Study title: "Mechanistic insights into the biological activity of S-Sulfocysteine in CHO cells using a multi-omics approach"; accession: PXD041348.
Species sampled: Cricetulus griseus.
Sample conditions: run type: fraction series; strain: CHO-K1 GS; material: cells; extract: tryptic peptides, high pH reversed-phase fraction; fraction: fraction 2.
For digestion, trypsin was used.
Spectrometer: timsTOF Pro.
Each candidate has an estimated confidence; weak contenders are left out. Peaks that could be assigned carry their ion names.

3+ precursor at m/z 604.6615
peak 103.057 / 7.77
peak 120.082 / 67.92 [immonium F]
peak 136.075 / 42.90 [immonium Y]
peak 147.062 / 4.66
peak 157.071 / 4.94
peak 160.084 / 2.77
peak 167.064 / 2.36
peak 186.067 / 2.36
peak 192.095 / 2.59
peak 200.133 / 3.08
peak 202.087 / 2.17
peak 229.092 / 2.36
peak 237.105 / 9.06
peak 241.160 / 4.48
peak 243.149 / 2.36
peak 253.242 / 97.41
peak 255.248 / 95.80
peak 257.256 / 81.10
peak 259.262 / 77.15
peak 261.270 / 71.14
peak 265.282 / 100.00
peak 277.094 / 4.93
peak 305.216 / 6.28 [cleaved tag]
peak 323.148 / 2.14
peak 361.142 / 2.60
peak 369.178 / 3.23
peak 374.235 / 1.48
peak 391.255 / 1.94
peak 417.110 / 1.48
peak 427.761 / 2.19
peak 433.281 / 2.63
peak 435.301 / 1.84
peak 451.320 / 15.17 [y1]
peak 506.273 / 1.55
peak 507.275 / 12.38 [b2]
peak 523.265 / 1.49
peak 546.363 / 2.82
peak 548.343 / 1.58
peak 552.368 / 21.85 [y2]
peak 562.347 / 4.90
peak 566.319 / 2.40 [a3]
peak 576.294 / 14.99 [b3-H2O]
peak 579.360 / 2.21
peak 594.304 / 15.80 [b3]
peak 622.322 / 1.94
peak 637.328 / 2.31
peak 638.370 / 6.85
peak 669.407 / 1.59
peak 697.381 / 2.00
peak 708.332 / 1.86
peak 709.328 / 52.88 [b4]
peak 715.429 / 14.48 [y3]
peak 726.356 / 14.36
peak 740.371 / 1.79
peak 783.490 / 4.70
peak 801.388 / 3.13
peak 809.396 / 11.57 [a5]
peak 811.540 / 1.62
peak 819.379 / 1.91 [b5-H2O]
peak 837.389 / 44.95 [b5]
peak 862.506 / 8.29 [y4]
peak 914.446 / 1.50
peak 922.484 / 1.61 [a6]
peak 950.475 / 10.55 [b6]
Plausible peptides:
1. (+304.21)-SDSDQLFYTK(+304.21) - 0.99
Mods: a TMTpro tag on the N-terminus and a TMTpro tag on K10
Monoisotopic mass: 1810.9598 Da
Explained intensity: 35%
Bond coverage: 8 of 9
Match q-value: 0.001
Neutral mass: 1810.963 Da